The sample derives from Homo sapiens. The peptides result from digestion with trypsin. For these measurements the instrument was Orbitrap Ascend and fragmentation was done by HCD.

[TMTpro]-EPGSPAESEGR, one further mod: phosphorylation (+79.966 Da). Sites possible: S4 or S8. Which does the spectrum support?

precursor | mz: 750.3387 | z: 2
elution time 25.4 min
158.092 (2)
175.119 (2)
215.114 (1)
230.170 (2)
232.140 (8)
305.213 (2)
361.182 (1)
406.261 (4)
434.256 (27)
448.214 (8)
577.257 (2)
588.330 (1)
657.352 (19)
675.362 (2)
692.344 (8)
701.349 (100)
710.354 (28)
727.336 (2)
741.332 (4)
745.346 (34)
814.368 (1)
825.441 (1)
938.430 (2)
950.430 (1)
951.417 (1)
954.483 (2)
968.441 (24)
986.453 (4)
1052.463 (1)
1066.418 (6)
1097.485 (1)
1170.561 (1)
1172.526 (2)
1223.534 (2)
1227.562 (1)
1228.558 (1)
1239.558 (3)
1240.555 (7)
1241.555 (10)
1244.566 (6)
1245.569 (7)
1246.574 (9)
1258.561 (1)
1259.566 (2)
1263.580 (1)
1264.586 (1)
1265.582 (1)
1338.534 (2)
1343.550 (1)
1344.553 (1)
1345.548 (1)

Placement on S4 fits y4 at 448.214, y5 at 577.257 and y7 at 745.346; placement on S8 does not. Site assignment: S4 ([TMTpro]-EPGS[Phospho]PAESEGR).

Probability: 99%
Identified fragments: {"158.092": "y1-NH3", "175.119": "y1", "215.114": "y2-NH3", "232.140": "y2", "305.213": "intact tag", "361.182": "y3", "406.261": "a1", "434.256": "b1", "448.214": "y4", "577.257": "y5", "588.330": "b3", "657.352": "b4-H3PO4", "701.349": "precursor-H3PO4^2", "727.336": "y7-H2O", "741.332": "precursor-H2O^2", "745.346": "y7", "814.368": "y8-H3PO4", "825.441": "b6-H3PO4", "954.483": "b7-H3PO4", "968.441": "y10-H3PO4", "1052.463": "b7", "1066.418": "y10", "1170.561": "b9-H3PO4"}